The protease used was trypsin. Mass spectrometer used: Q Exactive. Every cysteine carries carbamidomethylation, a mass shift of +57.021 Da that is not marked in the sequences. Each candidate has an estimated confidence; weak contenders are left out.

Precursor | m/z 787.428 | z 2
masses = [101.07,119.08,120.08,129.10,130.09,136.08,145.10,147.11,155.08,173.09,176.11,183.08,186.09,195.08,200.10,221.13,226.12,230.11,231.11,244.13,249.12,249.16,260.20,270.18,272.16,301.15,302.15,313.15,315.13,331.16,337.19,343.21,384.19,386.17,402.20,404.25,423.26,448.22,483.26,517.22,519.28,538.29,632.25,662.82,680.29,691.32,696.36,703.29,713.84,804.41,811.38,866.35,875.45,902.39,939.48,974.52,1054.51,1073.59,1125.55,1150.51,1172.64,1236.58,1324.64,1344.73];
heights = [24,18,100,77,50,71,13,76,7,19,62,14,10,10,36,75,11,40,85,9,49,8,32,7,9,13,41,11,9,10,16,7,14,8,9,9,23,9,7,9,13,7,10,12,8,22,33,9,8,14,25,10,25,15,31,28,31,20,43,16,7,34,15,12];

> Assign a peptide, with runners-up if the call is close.
TQTAVVVAIGDDKEK - 99%

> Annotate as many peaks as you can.
101.07 [imm. Q], 129.10 [y1-H2O], 130.09 [y1-NH3], 147.11 [y1], 230.11 [b2], 270.18 [internal AVV], 272.16 [internal TAV], 301.15 [internal QTA], 313.15 [b3-H2O], 331.16 [b3], 384.19 [b4-H2O], 402.20 [b4], 404.25 [y3], 483.26 [b5-H2O], 519.28 [y4], 691.32 [y6], 804.41 [y7], 875.45 [y8], 974.52 [y9], 1073.59 [y10], 1344.73 [y13]

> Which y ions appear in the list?
y1, y3, y4, y6, y7, y8, y9, y10 and y13.